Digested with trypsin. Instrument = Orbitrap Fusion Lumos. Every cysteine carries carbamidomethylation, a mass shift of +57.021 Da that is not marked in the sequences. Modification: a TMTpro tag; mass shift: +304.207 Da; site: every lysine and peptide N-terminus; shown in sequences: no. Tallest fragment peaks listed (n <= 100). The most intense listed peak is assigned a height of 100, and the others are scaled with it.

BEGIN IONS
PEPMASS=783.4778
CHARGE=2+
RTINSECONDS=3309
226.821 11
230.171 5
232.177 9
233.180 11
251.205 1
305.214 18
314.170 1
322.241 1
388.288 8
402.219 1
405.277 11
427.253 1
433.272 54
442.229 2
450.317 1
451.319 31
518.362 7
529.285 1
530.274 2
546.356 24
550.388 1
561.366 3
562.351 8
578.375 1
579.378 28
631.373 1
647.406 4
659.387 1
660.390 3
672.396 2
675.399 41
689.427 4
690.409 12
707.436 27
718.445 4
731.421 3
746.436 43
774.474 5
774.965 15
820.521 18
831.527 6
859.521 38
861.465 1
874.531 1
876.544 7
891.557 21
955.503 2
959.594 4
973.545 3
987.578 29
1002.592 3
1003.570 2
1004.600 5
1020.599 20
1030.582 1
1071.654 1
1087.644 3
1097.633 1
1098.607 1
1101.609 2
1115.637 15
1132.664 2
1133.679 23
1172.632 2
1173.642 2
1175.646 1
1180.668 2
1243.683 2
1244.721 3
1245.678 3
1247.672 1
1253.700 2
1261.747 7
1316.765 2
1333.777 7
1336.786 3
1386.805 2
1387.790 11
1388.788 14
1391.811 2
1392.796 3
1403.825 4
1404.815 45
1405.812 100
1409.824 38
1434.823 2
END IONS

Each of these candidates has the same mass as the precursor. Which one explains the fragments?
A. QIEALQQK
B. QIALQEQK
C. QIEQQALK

A fits best. Matched b and y ions stand at 14 for A, 8 for B and 8 for C.

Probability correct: 0.99
Labelled peaks: 305.21: intact tag, 314.17: internal-IEA, 405.28: a1, 427.25: internal-IEAL, 433.27: b1, 442.23: internal-EALQ, 451.32: y1, 518.36: a2, 546.36: b2, 561.37: y2-H2O, 562.35: y2-NH3, 579.38: y2, 647.41: a3, 675.40: b3, 689.43: y3-H2O, 690.41: y3-NH3, 707.44: y3, 718.45: a4, 746.44: b4, 774.47: prec-H2O^2, 774.97: prec-NH3^2, 820.52: y4, 831.53: a5, 859.52: b5, 874.53: y5-NH3, 891.56: y5, 987.58: b6, 1002.59: y6-H2O, 1003.57: y6-NH3, 1020.60: y6, 1087.64: a7, 1097.63: b7-H2O, 1098.61: b7-NH3, 1115.64: b7, 1133.68: y7